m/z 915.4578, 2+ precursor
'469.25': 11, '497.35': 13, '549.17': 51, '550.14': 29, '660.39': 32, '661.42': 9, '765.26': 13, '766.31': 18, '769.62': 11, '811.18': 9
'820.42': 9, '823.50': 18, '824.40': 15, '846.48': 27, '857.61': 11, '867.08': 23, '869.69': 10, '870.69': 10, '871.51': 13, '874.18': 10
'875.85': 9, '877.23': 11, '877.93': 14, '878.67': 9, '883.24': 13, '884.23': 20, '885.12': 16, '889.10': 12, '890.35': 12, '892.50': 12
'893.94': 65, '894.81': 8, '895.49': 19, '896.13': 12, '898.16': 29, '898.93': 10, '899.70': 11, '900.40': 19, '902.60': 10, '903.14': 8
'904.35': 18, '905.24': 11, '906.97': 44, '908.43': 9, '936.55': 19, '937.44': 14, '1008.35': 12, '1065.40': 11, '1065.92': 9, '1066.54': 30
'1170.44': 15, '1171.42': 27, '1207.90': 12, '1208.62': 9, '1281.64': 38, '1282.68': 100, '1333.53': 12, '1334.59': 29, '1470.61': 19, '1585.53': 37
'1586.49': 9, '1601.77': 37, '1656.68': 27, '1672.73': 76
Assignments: 549.17 is y5+, 765.26 is y7+, 1170.44 is y10+, 1333.53 is y11+, 497.35 is b3+, 660.39 is b4+, 823.50 is b5+, 936.55 is b6+, 1281.64 is b9+, 469.25 is a3+, 661.42 is b4+ isotope
Top candidate: (tmt)-PGLYYIETDSTGER (0.65)

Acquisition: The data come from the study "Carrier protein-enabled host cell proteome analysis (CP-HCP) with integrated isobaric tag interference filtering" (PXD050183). The analysed material came from Escherichia coli. Protease used: trypsin. Which instrument and fragmentation? Orbitrap Fusion and CID. Fragment masses are of low resolution, good to about 0.5 m/z.